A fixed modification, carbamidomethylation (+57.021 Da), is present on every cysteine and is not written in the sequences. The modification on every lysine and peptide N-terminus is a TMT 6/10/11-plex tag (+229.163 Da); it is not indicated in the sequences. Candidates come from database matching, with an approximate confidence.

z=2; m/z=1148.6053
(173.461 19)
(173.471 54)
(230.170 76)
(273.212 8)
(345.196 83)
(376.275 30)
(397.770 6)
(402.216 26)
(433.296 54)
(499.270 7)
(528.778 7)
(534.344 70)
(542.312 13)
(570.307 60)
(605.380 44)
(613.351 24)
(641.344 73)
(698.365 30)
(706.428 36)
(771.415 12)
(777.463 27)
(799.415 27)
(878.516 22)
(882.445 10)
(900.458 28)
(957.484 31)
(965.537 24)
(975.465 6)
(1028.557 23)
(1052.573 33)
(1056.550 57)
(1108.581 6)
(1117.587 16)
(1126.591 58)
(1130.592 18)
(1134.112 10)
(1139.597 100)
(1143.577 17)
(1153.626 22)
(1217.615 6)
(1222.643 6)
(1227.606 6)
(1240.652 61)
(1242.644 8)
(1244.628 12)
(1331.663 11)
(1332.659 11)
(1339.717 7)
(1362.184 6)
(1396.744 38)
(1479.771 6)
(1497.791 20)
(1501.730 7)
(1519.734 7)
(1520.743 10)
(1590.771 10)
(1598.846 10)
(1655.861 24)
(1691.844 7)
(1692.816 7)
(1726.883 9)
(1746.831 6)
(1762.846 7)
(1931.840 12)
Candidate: DGPAAGTTGVSTSSTATATGK
Confidence in the match: 99%
Lower-ranked matches: -
Mods: only the fixed ones; Molecular formula: C89[13C]8H164N24[15N]2O37; Calculated monoisotopic mass: 2295.1960 Da; Explained intensity: 84%; Backbone bonds with an ion: 20 of 20; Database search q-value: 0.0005; Residues the ladder does not order: none
Marked peaks: y1 (376.28); y2 (433.30); y3 (534.34); y4 (605.38); y5 (706.43); y6 (777.46); y7 (878.52); y8 (965.54); y9 (1052.57); y10 (1153.63); y11 (1240.65); y12 (1339.72); y13 (1396.74); y14 (1497.79); y15 (1598.85); y16 (1655.86); y17 (1726.88); b1 (345.20); b2 (402.22); b3 (499.27); b4 (570.31); b5 (641.34); b6 (698.37); b7 (799.42); b8 (900.46); b9 (957.48); b10 (1056.55); b11 (1143.58); b12 (1244.63); b13 (1331.66); b15 (1519.73); b16 (1590.77); b17 (1691.84); b18 (1762.85); y11-H2O (1222.64); y14-H2O (1479.77); b8-H2O (882.45); b15-H2O (1501.73); a4 (542.31); a5 (613.35); a7 (771.42); a10 (1028.56); precursor-H2O 2+ (1139.60); tag ion (230.17); b13 isotope (1332.66); b15 isotope (1520.74)

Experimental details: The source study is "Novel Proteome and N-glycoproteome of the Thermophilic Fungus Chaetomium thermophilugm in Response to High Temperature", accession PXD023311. The biological material was derived from Thermochaetoides thermophila. The sample: strain: CGMCC 3.17990; material: mycelium; medium: CCM medium; time: 3 days growth; temperature: 30, 50 and 55 °C mixed in one TMT set; fraction: 16. The peptides result from digestion with trypsin. For these measurements the instrument was Q Exactive Plus and fragmentation was done by HCD.